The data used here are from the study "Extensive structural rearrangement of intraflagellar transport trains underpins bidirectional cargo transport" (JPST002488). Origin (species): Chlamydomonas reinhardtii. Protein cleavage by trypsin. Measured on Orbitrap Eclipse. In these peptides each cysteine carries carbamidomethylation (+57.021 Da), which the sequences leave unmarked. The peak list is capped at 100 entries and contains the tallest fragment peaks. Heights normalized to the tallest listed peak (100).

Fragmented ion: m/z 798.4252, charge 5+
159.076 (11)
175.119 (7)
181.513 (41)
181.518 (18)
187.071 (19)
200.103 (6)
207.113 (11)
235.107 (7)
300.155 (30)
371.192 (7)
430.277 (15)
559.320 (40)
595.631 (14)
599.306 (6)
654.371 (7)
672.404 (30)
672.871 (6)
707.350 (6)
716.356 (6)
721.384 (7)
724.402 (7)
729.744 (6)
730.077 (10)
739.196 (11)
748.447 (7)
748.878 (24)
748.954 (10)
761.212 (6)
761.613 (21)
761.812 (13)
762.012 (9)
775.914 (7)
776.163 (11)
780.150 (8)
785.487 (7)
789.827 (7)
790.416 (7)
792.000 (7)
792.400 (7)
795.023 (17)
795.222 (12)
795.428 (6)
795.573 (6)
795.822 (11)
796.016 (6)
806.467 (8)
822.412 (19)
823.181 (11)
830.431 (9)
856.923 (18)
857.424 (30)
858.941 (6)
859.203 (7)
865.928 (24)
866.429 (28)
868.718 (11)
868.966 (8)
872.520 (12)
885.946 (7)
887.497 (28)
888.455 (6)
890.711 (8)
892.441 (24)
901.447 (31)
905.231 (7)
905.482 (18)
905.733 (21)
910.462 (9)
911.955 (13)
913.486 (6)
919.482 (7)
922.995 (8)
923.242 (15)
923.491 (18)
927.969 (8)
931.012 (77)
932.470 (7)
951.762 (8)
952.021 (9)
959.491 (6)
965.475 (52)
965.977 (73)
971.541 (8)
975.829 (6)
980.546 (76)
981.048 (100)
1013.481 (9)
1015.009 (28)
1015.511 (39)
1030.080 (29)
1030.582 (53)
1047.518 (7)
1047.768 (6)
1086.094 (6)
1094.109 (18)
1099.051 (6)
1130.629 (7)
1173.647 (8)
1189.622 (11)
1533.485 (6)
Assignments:
175.12 y1
430.28 y4
559.32 y5
672.40 y6
785.49 y7
872.52 y8
748.45 y13++
887.50 y15++
931.01 y16++
980.55 y17++
1030.08 y18++
1094.11 y19++
729.74 y19+++
761.21 y34^5
187.07 b2
300.16 b3
371.19 b4
1013.48 b9
748.88 b14++
822.41 b15++
865.93 b16++
901.45 b17++
965.48 b18++
1015.01 b19++
971.54 y17-H2O++
856.92 b16-H2O++
892.44 b17-H2O++
1099.05 b21-H2O++
159.08 a2
795.02 parent-NH3^5
200.10 internal AQ
207.11 internal FS-CO
235.11 internal FS
730.08 y19+++ 13C
748.95 y13++ 13C
795.22 parent-NH3^5 13C
795.43 parent-NH3^5 13C2
857.42 b16-H2O++ 13C
866.43 b16++ 13C
965.98 b18++ 13C
981.05 y17++ 13C
1015.51 b19++ 13C
1030.58 y18++ 13C
Proposed sequence: GELAFSDHRPVSSLFSAQVVSYDRPKIESLLEAALR
P(correct): 0.99
PTMs: none | Share of listed intensity explained: 66% | Cleavages seen: 19 of 35 | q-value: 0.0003 | Species: Chlamydomonas reinhardtii | Precursor neutral mass: 3987.090 Da | Order taken from the database: G1-E2, F5-R9, P10-L14, Y22-D23, R24-E28, A33-L35